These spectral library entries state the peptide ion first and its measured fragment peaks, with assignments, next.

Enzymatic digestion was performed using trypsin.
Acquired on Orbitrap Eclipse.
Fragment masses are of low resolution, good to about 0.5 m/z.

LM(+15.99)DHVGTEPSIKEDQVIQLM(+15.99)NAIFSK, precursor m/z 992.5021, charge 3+
productMz 129.1 | height 384 | id y1-H2O
productMz 130.1 | height 214
productMz 147.1 | height 180 | id y1
productMz 234.2 | height 311 | id y2
productMz 381.3 | height 501 | id y3
productMz 382.3 | height 214
productMz 513.2 | height 274 | id b4
productMz 539.3 | height 187
productMz 584.3 | height 191 | id a5
productMz 612.3 | height 263 | id b5
productMz 679.5 | height 190 | id y6
productMz 680.5 | height 190
productMz 727.5 | height 184 | id b13++
productMz 780.5 | height 205
productMz 785.1 | height 395 | id b14++
productMz 807.2 | height 184
productMz 810.3 | height 639
productMz 826.5 | height 251 | id y7 or y14++
productMz 829.3 | height 237
productMz 835.4 | height 266
productMz 836.5 | height 184
productMz 841.6 | height 210
productMz 852.7 | height 211
productMz 866.7 | height 196
productMz 868.9 | height 241
productMz 885.0 | height 207
productMz 898.7 | height 321 | id b16++
productMz 899.5 | height 388 | id b8
productMz 900.5 | height 308
productMz 907.0 | height 238
productMz 908.6 | height 197
productMz 917.6 | height 198
productMz 928.8 | height 178
productMz 939.6 | height 252 | id y8
productMz 940.6 | height 205
productMz 950.6 | height 248
productMz 954.8 | height 317 | id y25+++ or b17++
productMz 955.8 | height 294
productMz 956.8 | height 217
productMz 966.1 | height 498
productMz 969.0 | height 228
productMz 971.8 | height 999
productMz 976.7 | height 213
productMz 987.0 | height 366
productMz 1010.7 | height 211
productMz 1019.4 | height 235
productMz 1039.4 | height 355 | id y18++
productMz 1067.6 | height 213 | id y9
productMz 1068.6 | height 278
productMz 1114.4 | height 188
productMz 1116.8 | height 201
productMz 1117.9 | height 235
productMz 1132.6 | height 211
productMz 1150.9 | height 325
productMz 1152.2 | height 200
productMz 1153.4 | height 190
productMz 1175.2 | height 267
productMz 1180.8 | height 337 | id y10
productMz 1181.7 | height 234 | id y10 M+1
productMz 1182.9 | height 407 | id y21++
productMz 1183.8 | height 221
productMz 1196.6 | height 222 | id b11
productMz 1206.6 | height 200
productMz 1232.8 | height 191
Confidence: secure, 99%